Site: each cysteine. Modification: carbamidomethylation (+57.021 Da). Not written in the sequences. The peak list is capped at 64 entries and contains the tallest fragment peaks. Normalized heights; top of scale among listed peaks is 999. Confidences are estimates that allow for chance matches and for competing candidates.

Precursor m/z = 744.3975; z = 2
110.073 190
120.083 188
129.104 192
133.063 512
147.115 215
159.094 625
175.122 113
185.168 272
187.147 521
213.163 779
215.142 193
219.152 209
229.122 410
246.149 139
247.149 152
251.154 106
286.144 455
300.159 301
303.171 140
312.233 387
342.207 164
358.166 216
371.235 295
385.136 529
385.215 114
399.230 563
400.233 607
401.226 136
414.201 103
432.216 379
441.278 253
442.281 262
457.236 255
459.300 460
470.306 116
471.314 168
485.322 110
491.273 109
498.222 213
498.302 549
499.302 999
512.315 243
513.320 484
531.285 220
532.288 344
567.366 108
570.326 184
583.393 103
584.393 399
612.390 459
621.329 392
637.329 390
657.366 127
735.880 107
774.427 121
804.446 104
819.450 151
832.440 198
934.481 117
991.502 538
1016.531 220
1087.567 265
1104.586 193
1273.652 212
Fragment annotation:
129.104,y1-18
147.115,y1
159.094,immonium W
187.147,a2
215.142,b2
401.226,b3
459.300,y4
637.329,y10^2
735.880,precursor-17^2
774.427,y6
1016.531,y8
1087.567,y9
1273.652,y10
Shortlist:
1. TLWANQWEPSKK, very high, 99%
Mods: none; Chemical formula: C69H102N18O19; Error: +15.8 ppm; Backbone bonds with an ion: 6 of 11; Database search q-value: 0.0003; Measured neutral mass: 1486.780 Da; Order not fixed by the main ion series: T1-L2, N5-Q6, W7-E8, P9-K11

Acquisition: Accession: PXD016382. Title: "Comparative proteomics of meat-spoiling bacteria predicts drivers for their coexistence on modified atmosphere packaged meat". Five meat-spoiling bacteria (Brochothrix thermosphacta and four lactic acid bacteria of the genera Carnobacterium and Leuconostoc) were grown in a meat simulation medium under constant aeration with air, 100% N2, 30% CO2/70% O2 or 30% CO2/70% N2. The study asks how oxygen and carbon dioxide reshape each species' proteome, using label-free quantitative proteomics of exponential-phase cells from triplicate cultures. Experimental condition: material: bacterial cells; medium: meat simulation medium; time: exponential growth phase. Enzyme: trypsin. Instrument = Q Exactive HF-X; fragmentation = HCD.